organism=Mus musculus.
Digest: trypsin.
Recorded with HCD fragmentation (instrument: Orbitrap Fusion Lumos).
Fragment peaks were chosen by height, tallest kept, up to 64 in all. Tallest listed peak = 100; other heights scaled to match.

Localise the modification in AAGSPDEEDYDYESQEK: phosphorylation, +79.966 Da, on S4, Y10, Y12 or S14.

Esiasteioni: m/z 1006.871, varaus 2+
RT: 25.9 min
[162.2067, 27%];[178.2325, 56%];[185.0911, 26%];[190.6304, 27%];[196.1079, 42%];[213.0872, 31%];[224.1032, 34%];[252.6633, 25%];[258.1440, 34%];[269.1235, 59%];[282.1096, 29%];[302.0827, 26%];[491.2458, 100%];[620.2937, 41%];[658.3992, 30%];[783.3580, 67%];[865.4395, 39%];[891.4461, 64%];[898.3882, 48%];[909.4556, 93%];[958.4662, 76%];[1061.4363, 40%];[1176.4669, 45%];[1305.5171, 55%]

AAGS[+79.9663]PDEEDYDYESQEK, with S4 as the site. Ion evidence (y8 at 1061.4363, y9 at 1176.4669 and y10 at 1305.5171) fits S4, not Y10. S4, not Y12, is consistent with y6 at 783.3580, y7 at 898.3882 and y10 at 1305.5171. Modification at S4 explains y4 at 491.2458, y6 at 783.3580 and y10 at 1305.5171; modification at S14 does not.

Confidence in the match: confident, 99%
Annotated peaks: 491.25 -> y4 | 783.36 -> y6 | 269.12 -> b4-H3PO4 | 1305.52 -> y10 | 898.39 -> y7 | 1176.47 -> y9 | 620.29 -> y5 | 1061.44 -> y8 | 258.14 -> y2-H2O | 213.09 -> internal-PD | 185.09 -> internal-PD-CO